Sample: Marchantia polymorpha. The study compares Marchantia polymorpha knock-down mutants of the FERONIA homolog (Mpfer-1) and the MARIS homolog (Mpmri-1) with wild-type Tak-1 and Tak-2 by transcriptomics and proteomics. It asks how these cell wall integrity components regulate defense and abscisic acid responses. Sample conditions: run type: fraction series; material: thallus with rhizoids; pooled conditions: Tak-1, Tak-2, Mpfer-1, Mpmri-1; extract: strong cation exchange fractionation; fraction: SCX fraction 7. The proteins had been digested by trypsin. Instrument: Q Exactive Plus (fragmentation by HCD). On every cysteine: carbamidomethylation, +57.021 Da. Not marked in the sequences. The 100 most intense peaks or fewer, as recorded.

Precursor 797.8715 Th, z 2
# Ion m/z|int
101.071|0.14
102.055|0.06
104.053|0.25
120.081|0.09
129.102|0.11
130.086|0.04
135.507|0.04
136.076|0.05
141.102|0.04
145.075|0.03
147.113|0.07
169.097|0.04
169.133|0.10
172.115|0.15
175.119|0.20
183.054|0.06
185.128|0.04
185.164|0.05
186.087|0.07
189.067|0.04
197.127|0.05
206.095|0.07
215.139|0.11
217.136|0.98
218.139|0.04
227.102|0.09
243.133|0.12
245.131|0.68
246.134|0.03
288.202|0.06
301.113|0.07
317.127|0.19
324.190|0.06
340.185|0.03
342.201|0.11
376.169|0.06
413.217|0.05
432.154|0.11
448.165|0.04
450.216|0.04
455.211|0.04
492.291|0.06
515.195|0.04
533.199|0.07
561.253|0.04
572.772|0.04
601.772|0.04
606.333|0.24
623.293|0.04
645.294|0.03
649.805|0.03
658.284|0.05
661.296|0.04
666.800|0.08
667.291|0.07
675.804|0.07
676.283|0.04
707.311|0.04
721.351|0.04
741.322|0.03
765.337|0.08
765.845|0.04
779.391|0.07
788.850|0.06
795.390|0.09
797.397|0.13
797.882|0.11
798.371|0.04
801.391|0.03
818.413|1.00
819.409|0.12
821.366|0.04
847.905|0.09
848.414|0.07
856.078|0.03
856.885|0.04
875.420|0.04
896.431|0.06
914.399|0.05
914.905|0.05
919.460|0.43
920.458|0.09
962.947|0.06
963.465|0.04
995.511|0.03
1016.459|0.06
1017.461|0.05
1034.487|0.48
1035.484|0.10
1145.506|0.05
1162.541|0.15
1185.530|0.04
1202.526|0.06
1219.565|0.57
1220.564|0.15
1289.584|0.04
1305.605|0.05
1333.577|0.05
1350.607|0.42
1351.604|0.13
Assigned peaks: 175.119 y1 +R, 288.202 y2 +L, 492.291 y4 +GF, 606.333 y5 +N, 818.413 y7 +PD, 919.460 y8 +T, 1034.487 y9 +D, 1162.541 y10 +Q, 1219.565 y11 +G, 1350.607 y12 +M, 675.804 y12^2, 245.131 b2 +MI, 376.169 b3 +M, 561.253 b5 +GQ, 676.283 b6 +D, 801.391 y7-17, 572.772 y10-18^2, 601.772 y11-17^2, 1333.577 y12-17, 666.800 y12-18^2, 667.291 y12-17^2, 217.136 a2, 186.087 internal-GQ, 189.067 internal-MG, 301.113 internal-GQD, 317.127 internal-MGQ, 432.154 internal-MGQD, 101.071 immonium Q, 104.053 immonium M, 120.081 immonium F, 218.139 a2 M+1, 246.134 b2 M+1, 819.409 y7 M+1, 920.458 y8 M+1, 1035.484 y9 M+1, 1220.564 y11 M+1, 1351.604 y12 M+1
Peptide candidates: {"MIMGQDTPDNGFLR": "confident, 99%"}
Modifications: none | Elemental formula: C67H107N19O22S2 | Intensity explained: 67% | Bonds covered: 10 of 13 | From protein: ABC transporter domain-containing protein (AXG93_531s1170, A0A176VP08) | Order not fixed by the main ion series: M1-I2, P8-D9, G11-F12